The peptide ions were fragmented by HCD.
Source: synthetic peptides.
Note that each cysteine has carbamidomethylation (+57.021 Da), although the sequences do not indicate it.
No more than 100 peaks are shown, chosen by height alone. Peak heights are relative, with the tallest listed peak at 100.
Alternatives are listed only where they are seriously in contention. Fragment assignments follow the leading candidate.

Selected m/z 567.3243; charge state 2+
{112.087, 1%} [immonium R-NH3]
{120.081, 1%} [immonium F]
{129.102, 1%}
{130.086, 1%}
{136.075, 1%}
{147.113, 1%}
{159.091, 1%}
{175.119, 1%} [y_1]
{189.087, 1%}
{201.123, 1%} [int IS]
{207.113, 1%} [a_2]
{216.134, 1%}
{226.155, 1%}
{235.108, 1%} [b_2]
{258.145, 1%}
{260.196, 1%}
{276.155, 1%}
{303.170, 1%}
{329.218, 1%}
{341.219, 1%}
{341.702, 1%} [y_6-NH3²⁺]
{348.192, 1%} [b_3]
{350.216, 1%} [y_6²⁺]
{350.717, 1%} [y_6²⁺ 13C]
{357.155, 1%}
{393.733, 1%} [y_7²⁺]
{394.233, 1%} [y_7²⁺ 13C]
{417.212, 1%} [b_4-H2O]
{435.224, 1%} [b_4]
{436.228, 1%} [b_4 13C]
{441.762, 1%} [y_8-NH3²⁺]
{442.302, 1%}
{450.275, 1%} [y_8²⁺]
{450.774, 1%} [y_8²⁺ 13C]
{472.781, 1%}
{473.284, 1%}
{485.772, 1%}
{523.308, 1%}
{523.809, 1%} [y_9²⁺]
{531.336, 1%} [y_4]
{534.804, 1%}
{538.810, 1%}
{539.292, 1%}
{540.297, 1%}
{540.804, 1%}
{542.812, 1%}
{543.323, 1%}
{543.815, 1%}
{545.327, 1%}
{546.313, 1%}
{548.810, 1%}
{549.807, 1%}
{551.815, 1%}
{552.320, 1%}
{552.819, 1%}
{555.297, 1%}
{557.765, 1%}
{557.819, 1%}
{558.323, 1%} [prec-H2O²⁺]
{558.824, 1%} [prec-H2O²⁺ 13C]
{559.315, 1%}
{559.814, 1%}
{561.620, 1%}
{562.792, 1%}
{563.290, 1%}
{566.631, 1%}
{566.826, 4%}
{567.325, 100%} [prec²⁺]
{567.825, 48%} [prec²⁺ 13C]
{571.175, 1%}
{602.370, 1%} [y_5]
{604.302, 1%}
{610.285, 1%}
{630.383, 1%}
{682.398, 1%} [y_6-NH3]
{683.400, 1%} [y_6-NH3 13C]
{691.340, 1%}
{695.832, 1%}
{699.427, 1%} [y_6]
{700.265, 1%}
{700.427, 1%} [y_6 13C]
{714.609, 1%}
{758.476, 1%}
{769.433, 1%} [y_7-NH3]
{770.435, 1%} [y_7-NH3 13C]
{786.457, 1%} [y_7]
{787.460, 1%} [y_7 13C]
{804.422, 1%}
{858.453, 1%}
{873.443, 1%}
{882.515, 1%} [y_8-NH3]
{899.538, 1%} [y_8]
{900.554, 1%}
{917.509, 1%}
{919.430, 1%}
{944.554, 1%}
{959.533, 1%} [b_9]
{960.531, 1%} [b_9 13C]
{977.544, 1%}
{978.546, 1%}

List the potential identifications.
SFISPASIRR, confident, 99%

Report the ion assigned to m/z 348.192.
The peak at m/z 348.192 belongs to b_3, i.e. the first 3 residues (SFI), charge 1+.